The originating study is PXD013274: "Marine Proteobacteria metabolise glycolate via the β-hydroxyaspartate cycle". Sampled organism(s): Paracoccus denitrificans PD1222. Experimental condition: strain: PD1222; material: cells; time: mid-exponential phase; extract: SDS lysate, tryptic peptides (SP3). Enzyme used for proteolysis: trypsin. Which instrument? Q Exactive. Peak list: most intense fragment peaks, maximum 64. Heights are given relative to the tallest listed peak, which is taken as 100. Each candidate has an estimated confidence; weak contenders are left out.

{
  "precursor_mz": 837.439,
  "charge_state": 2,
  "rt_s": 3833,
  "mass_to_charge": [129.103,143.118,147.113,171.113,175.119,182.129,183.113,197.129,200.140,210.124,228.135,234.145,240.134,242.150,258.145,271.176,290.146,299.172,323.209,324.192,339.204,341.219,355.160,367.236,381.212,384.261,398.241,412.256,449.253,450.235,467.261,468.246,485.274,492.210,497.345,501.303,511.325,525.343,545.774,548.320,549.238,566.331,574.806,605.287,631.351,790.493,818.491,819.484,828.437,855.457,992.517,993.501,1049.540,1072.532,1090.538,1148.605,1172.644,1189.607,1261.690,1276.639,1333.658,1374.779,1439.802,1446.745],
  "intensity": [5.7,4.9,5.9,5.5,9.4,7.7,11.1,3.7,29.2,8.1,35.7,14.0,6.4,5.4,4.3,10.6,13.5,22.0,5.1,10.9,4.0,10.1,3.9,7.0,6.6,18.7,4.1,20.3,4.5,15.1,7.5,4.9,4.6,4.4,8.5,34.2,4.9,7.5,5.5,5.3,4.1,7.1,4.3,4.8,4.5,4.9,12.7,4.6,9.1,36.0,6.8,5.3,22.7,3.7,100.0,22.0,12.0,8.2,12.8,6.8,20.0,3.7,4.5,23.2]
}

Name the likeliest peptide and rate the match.
  QVLGSVPSTTVLSDDR 99%

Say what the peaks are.
175.12 (y1); 197.13 (int(VP)); 200.14 (a2); 210.12 (b2-H2O); 228.14 (b2); 240.13 (int(LGS-H2O)); 258.15 (int(LGS)); 290.15 (y2); 323.21 (b3-H2O); 324.19 (b3-NH3); 341.22 (b3); 381.21 (b4-NH3); 398.24 (b4); 467.26 (b5-H2O); 468.25 (b5-NH3); 485.27 (b5); 492.21 (y4); 545.77 (y10^2); 566.33 (b6-H2O); 605.29 (y5); 828.44 (precursor-H2O^2); 1072.53 (y10-H2O); 1090.54 (y10); 1189.61 (y11); 1276.64 (y12); 1333.66 (y13); 1446.75 (y14)
Apparently also in the isolation window: GLGALIVGHPQEPGLSK (2+), giving 147.11 (y1); 171.11 (b2); 234.15 (y2); 299.17 (b4); 412.26 (b5); 501.30 (y5); 525.34 (b6); 818.49 (b9); 855.46 (y8); 992.52 (y9); 1049.54 (y10); 1148.61 (y11); 1172.64 (b12); 1261.69 (y12); 1374.78 (y13); 1439.80 (b15)